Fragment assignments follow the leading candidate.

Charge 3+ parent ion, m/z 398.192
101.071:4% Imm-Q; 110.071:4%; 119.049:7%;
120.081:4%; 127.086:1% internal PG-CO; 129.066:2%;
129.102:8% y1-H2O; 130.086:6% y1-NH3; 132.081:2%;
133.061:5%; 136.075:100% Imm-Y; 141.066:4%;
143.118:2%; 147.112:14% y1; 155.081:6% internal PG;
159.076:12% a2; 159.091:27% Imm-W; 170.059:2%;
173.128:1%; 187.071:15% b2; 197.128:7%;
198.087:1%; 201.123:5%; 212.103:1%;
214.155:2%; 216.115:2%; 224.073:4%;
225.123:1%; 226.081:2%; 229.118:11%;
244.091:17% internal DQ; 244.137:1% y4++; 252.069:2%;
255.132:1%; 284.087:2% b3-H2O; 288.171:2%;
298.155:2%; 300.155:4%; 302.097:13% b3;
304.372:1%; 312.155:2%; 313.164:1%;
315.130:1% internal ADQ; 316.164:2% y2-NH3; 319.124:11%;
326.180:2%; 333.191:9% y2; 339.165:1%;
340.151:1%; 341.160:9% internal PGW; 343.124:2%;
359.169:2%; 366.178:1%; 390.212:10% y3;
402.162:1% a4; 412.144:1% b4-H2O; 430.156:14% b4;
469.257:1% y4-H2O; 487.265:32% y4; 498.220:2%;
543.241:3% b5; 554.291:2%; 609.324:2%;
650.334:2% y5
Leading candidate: DADQIYPGWK, 99%
Mods: none
Calculated mass: 1191.5560 Da
Share of listed intensity explained: 74%
Bonds covered: 8 of 9
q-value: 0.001
Precursor neutral mass: 1191.554 Da
Order not fixed by the main ion series: D1-A2

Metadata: The biological source of the sample is Prorocentrum donghaiense. Sample details: material: cells (field phytoplankton); setting: coastal sea, dinoflagellate bloom area; extract: tryptic peptides, high-pH reversed-phase fraction. The proteins underwent trypsin digestion. Spectra were recorded on Q Exactive HF using HCD fragmentation.